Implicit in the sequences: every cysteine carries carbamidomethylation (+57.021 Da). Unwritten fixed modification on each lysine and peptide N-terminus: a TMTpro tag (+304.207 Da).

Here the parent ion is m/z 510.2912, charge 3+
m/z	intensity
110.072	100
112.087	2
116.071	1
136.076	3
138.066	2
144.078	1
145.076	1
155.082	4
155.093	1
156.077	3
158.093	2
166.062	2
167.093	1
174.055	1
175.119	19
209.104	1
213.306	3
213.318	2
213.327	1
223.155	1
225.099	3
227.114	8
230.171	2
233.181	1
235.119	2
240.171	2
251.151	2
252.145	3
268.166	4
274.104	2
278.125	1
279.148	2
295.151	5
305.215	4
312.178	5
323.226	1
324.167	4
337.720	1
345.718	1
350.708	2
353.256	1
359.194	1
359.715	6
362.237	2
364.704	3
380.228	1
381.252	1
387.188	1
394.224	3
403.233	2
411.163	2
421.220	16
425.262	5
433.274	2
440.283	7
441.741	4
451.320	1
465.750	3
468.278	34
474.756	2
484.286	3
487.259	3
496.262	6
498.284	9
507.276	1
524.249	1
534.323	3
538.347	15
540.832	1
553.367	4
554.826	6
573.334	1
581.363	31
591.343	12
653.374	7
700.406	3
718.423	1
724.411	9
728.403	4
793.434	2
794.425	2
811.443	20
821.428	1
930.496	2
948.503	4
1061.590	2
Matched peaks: 175.12 = y1 +R, 312.18 = y2 +H, 425.26 = y3 +I, 538.35 = y4 +I, 653.37 = y5 +D, 724.41 = y6 +A, 811.44 = y7 +S, 948.50 = y8 +H, 474.76 = y8²⁺, 1061.59 = y9 +I, 468.28 = b1 +Y, 581.36 = b2 +I, 718.42 = b3 +H, 359.72 = b3²⁺, 403.23 = b4²⁺ +S, 496.26 = b6²⁺ +AD, 158.09 = y1-NH3, 295.15 = y2-NH3, 793.43 = y7-H2O, 930.50 = y8-H2O, 465.75 = y8-H2O²⁺, 700.41 = b3-H2O, 350.71 = b3-H2O²⁺, 394.22 = b4-H2O²⁺, 487.26 = b6-H2O²⁺, 440.28 = a1, 553.37 = a2, 223.16 = int IH-CO, 225.10 = int HS, 251.15 = int IH, 274.10 = int SAD, 387.19 = int SADI, 411.16 = int HSAD, 110.07 = imm. H, 112.09 = imm. R-NH3, 136.08 = imm. Y, 305.22 = cleaved tag
Suggested sequence: YIHSADIIHR - confident
Modified residues: only the fixed ones
Chemical formula: C63[13C]7H110N18[15N]2O18
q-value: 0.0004
Species: Homo sapiens
Neutral mass: 1527.852 Da

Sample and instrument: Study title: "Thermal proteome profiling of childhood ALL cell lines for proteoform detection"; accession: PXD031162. Biological source: Homo sapiens. The peptides come from proteins digested with trypsin. The mass spectrometer used was Q Exactive HF, with HCD as the fragmentation method.